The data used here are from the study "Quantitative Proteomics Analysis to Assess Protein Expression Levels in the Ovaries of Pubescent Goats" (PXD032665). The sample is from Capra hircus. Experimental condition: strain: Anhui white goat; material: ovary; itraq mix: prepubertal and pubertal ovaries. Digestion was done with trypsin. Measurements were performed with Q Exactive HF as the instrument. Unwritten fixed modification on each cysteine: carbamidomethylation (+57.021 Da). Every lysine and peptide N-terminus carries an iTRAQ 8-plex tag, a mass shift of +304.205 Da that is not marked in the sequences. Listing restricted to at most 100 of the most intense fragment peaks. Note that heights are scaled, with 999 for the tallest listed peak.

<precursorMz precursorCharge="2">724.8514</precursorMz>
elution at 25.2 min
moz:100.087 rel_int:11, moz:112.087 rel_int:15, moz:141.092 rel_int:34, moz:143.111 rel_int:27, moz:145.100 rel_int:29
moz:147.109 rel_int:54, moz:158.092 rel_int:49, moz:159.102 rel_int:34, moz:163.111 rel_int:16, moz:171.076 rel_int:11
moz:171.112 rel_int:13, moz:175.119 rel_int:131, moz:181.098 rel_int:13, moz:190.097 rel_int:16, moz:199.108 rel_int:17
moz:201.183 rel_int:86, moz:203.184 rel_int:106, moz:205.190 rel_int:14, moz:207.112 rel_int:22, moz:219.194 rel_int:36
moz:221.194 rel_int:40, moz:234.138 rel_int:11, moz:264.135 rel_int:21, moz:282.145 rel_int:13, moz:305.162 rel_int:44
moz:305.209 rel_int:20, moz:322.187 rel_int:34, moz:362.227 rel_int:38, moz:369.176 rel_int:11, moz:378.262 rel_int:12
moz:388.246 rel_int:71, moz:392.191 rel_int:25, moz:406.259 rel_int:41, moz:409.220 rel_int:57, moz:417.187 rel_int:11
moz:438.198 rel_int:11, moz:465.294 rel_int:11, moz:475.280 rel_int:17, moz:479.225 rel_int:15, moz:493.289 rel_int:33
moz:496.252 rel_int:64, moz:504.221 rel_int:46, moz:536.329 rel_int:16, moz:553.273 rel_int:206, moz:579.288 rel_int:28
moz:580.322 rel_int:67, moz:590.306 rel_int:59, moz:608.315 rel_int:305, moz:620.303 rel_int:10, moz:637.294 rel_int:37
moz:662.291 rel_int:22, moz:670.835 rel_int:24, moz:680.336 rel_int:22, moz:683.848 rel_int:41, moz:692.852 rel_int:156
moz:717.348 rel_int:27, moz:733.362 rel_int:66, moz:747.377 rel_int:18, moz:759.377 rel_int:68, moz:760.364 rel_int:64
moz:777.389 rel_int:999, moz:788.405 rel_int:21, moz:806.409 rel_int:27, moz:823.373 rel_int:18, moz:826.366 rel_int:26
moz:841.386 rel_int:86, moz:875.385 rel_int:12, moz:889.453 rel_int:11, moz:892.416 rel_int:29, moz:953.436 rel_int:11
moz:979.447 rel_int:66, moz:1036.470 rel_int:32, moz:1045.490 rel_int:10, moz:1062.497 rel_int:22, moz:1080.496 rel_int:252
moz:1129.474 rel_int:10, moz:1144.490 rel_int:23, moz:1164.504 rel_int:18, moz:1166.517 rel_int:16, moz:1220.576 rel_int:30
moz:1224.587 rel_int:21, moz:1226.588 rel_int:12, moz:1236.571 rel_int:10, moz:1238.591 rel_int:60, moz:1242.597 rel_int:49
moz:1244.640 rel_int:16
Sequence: TSDPTM[Oxidation]SSFR
Certainty: 99%
Molecular formula: C53[13C]7H97N16[15N]O22S
Calculated mass: 1447.6920 Da
Cleavages seen: 8 of 9
From protein: Collagen type XII alpha 1 chain (COL12A1, A0A452F8J7)
Protein positions: 1092-1101
Residues the ladder does not order: P4-T5
Peak identities: imm R-NH3 = 112.087; y1-NH3 = 158.092; y1 = 175.119; y2-NH3 = 305.162; y2 = 322.187; a1 = 378.262; y3-NH3 = 392.191; b1 = 406.259; y3 = 409.220; a2 = 465.294; b2-H2O = 475.280; y4-NH3 = 479.225; b2 = 493.289; y4 = 496.252; y5-CH4SO = 579.288; a3 = 580.322; b3-H2O = 590.306; b3 = 608.315; y6-CH4SO = 680.336; prec-CH4SO(2+) = 692.852; y7-CH4SO = 777.389; b5-H2O = 788.405; b5 = 806.409; y7-H2O = 823.373; y7 = 841.386; b6-CH4SO = 889.453; y8-CH4SO = 892.416; y9-CH4SO = 979.447